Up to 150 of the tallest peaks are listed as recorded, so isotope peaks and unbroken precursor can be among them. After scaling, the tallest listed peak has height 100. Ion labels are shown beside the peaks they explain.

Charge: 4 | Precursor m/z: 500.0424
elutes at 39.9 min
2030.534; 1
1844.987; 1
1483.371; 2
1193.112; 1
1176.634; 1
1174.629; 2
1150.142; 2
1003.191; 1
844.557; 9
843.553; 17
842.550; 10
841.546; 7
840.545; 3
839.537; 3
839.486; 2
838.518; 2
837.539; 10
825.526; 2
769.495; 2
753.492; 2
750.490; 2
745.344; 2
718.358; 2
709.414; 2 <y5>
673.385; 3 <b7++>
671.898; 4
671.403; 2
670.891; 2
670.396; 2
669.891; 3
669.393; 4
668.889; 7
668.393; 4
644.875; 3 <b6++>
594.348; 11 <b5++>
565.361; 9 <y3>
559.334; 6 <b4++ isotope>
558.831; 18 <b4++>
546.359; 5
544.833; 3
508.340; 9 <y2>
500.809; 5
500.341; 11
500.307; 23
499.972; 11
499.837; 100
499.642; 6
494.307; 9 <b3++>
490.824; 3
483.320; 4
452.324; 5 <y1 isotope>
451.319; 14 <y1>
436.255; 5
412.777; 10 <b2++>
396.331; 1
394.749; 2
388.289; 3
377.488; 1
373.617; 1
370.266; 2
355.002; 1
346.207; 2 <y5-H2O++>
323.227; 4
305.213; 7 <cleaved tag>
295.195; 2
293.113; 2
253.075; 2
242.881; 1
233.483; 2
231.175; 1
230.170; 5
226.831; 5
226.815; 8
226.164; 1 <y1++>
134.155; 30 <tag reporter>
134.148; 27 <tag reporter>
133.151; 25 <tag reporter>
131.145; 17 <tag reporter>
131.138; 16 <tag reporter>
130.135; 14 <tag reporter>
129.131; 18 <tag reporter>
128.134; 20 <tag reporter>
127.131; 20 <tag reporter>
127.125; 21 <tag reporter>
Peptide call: (tmtpro)-SK(tmtpro)YEATGSGGK(tmtpro)
Confidence: almost certain
Other candidates: none in contention
Modified residues: a TMTpro tag on the N-terminus, a TMTpro tag on K2 and a TMTpro tag on K11; Theoretical neutral mass: 1996.1411 Da; Precursor mass error: -0.3 ppm; Source protein: Vitamin B12-dependent ribonucleotide reductase (nrdJ, Q6MNP6); Protein positions: 210-220; Protein's organism: Bdellovibrio bacteriovorus; Neutral mass: 1996.140 Da; Residues whose order the peaks leave open: S1-K2

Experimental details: The analysed material came from Bdellovibrio bacteriovorus HD100. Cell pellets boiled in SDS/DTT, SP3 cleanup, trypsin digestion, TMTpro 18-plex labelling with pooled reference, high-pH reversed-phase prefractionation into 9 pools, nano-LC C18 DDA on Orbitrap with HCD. Recorded for this sample: strain: HD100 and K-12 MG1655; material: cell pellet; genotype: wild type; medium: Ca/HEPES buffer. Digestion protease: trypsin. The instrument used was Orbitrap Fusion Lumos.